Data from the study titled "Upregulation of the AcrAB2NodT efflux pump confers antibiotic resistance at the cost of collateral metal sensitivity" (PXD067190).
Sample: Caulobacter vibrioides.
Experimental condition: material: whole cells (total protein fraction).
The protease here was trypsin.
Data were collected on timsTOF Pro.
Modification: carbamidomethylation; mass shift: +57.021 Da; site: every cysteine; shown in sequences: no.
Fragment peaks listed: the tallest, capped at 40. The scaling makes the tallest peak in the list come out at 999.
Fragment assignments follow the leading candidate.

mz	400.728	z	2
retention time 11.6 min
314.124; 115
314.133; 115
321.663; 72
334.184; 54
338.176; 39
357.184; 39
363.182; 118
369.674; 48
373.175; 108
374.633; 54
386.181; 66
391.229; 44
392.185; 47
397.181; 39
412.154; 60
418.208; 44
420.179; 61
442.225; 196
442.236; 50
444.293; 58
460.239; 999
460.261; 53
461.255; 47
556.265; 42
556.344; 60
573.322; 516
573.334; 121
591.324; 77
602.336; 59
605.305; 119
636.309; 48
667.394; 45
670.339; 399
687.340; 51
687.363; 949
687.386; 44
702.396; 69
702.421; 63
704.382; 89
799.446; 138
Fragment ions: y3 +TDK 363.18; y4 +P 460.24; y5 +I 573.32; y6 +N 687.36; y4-H2O 442.23; y6-NH3 670.34; PTD internal 314.13
Leading candidate: INIPTDK (0.98)
Modifications: none
Chemical formula: C35H61N9O12
Intensity explained: 61%
Bond coverage: 4 of 6
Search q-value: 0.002
Source protein: Polyribonucleotide nucleotidyltransferase (pnp, Q9AC32)
Position in protein: 560-566
Protein's organism: Caulobacter vibrioides
Precursor neutral mass: 799.441 Da
Residues whose order the peaks leave open: T5-K7